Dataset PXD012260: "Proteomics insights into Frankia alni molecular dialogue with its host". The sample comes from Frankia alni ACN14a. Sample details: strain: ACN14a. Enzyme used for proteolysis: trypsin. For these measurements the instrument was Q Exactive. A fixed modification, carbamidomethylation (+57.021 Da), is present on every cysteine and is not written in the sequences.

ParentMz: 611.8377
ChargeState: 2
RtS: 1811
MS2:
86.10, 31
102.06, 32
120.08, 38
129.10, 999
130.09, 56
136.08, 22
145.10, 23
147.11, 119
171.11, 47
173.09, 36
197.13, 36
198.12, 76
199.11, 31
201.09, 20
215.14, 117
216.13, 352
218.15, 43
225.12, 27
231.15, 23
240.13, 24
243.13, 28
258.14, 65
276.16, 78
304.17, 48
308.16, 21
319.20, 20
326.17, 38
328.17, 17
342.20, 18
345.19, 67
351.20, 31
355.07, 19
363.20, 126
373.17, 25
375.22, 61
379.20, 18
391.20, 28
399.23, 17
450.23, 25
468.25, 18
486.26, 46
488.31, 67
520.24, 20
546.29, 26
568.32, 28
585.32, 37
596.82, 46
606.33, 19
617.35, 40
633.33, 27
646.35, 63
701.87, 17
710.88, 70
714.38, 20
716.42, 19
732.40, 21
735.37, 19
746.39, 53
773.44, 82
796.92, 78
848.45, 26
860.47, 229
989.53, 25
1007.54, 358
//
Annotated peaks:
y1-H2O+: 129.10
y9+: 1007.54
b2+: 216.13
y8+: 860.47
b3+: 363.20
y1+: 147.11
internal EL-CO: 215.14
y7+: 773.44
y2+: 276.16
b2-H2O+: 198.12
b3-H2O+: 345.19
y4+: 488.31
y2-H2O+: 258.14
y3+: 375.22
y1-NH3+: 130.09
y5+: 617.35
Imm-F: 120.08
Imm-E: 102.06
Imm-L/I: 86.10
b2-NH3+: 199.11
y10++: 568.32
internal EL: 243.13
internal FSGV: 391.20
internal EL-H2O: 225.12
b8+: 848.45
y9-H2O+: 989.53
b4+: 450.23
internal SGVE: 373.17
y6+: 716.42
b6+: 606.33
internal VEL: 342.20
internal GVEL: 399.23
Shortlist: {"SKFSGVELVEK": "secure"}
Molecular formula: C55H91N13O18
Theoretical neutral mass: 1221.6605 Da
Mass error: +0.3 ppm
Share of listed intensity explained: 76%
Bonds covered: 10 of 10
Taxon: Frankia alni
Stretches of unproven order: none